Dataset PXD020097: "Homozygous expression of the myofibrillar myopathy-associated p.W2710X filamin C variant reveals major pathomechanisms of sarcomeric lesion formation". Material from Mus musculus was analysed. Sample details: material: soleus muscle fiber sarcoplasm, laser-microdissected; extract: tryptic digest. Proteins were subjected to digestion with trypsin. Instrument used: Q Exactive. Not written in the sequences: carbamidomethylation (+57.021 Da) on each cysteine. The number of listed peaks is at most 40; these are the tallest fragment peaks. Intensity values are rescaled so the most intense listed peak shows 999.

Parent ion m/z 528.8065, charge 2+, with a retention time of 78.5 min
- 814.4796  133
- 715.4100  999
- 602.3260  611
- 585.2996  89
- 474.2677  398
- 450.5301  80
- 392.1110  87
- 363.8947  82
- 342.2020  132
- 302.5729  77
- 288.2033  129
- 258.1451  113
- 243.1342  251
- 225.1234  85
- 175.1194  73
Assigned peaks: 175.1194 y(1); 225.1234 b(2)-H2O; 243.1342 b(2); 342.2020 b(3); 585.2996 y(5)-NH3; 602.3260 y(5); 715.4100 y(6); 814.4796 y(7)
Rank 1: LEVLEAVQR (very high, 99%)
Chemical formula: C46H81N13O15
Theoretical neutral mass: 1055.5975 Da
Backbone bonds with an ion: 4 of 8
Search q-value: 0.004
Measured neutral mass: 1055.598 Da
Cleavage: one end was not made by the enzyme
Order not shown by the fragments: L1-E2, E5-Q8